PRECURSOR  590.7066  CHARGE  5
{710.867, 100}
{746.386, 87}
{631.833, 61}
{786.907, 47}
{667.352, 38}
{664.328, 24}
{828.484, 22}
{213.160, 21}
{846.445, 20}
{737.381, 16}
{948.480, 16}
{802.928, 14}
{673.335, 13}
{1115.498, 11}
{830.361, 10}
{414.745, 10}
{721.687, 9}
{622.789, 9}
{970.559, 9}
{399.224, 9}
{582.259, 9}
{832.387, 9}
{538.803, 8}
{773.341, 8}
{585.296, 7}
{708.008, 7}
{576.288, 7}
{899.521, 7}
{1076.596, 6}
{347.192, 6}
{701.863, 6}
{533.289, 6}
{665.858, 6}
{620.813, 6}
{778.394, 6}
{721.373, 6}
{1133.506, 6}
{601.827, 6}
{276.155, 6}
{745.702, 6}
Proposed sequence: VLGEVGKQDSSSASLASAGESTGKKEVAEK [highly likely]
Modifications: none | Explained intensity: 66% | Cleavages seen: 11 of 29 | Source protein: NK-tumor recognition protein (NKTR, P30414) | Protein's organism: Homo sapiens
Annotated peaks: 710.867 is y(14)^2+, 746.386 is y(15)^2+, 631.833 is y(12)^2+, 667.352 is y(13)^2+, 664.328 is b(14)-H2O^2+, 213.160 is b(2), 846.445 is y(17)^2+, 737.381 is y(15)-H2O^2+, 802.928 is y(16)^2+, 673.335 is b(14)^2+, 399.224 is b(4), 538.803 is y(10)^2+, 585.296 is b(12)-H2O^2+, 1076.596 is y(10), 347.192 is y(3), 701.863 is y(14)-H2O^2+, 620.813 is b(13)-H2O^2+, 276.155 is y(2)

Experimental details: The sample material stems from Homo sapiens. Experimental condition: strain: HEK293T; material: cells; treatment: control immunoprecipitation. The digestion used trypsin. For these spectra the fragmentation method was HCD.